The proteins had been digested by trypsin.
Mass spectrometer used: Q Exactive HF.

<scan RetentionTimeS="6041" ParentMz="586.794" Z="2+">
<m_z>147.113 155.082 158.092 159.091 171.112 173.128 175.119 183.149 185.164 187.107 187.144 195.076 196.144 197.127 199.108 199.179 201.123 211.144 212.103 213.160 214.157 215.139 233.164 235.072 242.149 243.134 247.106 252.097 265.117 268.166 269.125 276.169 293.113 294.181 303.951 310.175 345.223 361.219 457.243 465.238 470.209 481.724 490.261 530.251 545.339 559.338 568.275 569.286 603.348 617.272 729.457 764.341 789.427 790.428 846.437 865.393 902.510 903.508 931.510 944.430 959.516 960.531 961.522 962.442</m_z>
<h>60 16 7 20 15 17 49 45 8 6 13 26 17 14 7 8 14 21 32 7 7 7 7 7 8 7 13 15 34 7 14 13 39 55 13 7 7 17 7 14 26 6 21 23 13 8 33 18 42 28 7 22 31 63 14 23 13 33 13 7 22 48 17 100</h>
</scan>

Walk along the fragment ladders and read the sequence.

Precursor m/z = 586.794, charge = 2+, neutral mass = 1171.573 Da.

The y series is read from the C-terminus and starts from water plus a proton (19.018):
y1 147.113: +128.095 = K
y2 310.175: +163.062 = Y
y3 470.209: +160.034 = C(+57.02)
y4 617.272: +147.063 = F
y5 764.341: +147.069 = F
y6 865.393: +101.052 = T
y7 962.442: +97.049 = P
The whole peptide (MH+) lies 210.14 above the last y ion, matching maybe L/I + P; order not shown

Combined: {210.14}PTFFC(+57.02)YK. These steps give only the mass of each gap.

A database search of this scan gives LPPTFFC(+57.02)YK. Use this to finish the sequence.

- LP: calculated 210.137, observed 210.14
Total: 1171.574 Da calculated, 1171.573 Da from the precursor.

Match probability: 0.99
Fragment assignments: 147.11 y(1); 183.15 a(2); 211.14 b(2); 310.18 y(2); 470.21 y(3); 481.72 y(7)^2+; 530.25 y(8)^2+; 617.27 y(4); 764.34 y(5); 865.39 y(6); 944.43 y(7)-18; 962.44 y(7)